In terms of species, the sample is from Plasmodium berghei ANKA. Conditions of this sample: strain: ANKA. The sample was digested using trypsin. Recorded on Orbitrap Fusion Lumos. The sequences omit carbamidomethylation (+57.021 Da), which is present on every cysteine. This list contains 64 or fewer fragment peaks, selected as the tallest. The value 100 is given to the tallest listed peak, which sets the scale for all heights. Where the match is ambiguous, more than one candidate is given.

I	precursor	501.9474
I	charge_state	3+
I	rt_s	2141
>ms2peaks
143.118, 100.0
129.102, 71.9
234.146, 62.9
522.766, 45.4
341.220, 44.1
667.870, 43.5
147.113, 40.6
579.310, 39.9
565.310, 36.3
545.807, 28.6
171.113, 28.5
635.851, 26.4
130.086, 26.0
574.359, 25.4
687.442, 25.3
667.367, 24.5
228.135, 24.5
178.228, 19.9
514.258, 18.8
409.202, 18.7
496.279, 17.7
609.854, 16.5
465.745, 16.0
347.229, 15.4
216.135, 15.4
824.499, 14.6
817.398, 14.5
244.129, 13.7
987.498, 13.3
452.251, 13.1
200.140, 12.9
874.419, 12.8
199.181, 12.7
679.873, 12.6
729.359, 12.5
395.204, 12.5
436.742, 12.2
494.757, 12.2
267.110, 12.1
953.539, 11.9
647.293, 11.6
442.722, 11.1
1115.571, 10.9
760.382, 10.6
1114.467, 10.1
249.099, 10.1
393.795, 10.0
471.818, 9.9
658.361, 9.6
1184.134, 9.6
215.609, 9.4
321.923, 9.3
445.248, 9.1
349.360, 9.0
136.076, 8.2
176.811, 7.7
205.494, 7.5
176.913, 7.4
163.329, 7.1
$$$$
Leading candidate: GLDKHEHINILSK [99%]
Elemental formula: C66H110N20O20 | Monoisotopic mass: 1502.8205 Da | Precursor mass error: -0.1 ppm | Matched intensity: 71% | Cleavages seen: 11 of 12 | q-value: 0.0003 | Source protein: Eukaryotic translation initiation factor 3 subunit C (PBANKA_0604800, A0A509AGV6) | Taxon: Plasmodium berghei | Observed mass: 1502.820 Da | Order not fixed by the main ion series: G1-L2
Assignments:
| m/z | ion |
|---|---|
| 129.102 | y1-H2O+ |
| 130.086 | y1-NH3+ |
| 143.118 | a2+ |
| 147.113 | y1+ |
| 171.113 | b2+ |
| 200.140 | internal-IN-CO |
| 216.135 | y2-H2O+ |
| 228.135 | internal-IN |
| 234.146 | y2+ |
| 244.129 | internal-DK |
| 249.099 | internal-HE-H2O |
| 267.110 | internal-HE |
| 341.220 | internal-INI |
| 347.229 | y3+ |
| 395.204 | internal-KHE |
| 409.202 | b7++ |
| 445.248 | y11+++ |
| 465.745 | b8++ |
| 496.279 | prec-NH3+++ |
| 514.258 | b9-NH3++ |
| 522.766 | b9++ |
| 545.807 | y9++ |
| 574.359 | y5+ |
| 579.310 | b10++ |
| 609.854 | y10++ |
| 635.851 | b11++ |
| 658.361 | y11-H2O++ |
| 667.367 | y11++ |
| 687.442 | y6+ |
| 817.398 | b7+ |
| 824.499 | y7+ |
| 953.539 | y8+ |